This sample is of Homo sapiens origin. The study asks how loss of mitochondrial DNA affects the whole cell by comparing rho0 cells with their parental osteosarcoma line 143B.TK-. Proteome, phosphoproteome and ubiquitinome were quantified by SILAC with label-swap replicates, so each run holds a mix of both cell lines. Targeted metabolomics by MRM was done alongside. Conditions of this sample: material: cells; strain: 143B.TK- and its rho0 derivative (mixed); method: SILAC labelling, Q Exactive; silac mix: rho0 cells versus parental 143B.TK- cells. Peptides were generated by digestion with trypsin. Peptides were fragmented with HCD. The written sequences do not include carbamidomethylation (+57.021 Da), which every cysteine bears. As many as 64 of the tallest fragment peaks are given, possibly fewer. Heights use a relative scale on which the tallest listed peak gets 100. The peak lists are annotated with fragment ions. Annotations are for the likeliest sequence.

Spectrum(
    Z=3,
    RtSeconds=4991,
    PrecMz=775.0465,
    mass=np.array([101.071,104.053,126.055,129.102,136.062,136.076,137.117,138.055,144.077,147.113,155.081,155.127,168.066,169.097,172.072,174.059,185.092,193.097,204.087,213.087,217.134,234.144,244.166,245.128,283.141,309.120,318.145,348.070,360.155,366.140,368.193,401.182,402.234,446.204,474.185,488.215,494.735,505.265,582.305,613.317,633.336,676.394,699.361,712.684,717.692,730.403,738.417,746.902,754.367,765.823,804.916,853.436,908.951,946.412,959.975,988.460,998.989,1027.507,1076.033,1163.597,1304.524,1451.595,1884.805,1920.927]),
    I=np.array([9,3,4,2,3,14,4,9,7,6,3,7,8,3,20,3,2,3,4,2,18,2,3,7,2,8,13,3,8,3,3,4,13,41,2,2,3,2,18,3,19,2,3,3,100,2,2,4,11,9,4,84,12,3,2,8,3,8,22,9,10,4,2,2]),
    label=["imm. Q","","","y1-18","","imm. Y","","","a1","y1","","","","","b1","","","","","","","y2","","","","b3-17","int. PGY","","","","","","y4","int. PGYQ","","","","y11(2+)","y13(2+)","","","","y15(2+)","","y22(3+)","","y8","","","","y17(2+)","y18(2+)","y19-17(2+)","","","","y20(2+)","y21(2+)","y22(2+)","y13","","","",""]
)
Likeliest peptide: (+43.01)-QPGYQPPNPHPGPSSPPAAPASK picked at isotope +1
Estimated probability: 0.90
Modifications: carbamylation on the N-terminus
Chemical formula: C103H152N30O32
Calculated monoisotopic mass: 2321.1189 Da
Matched intensity: 67%
Bonds covered: 12 of 22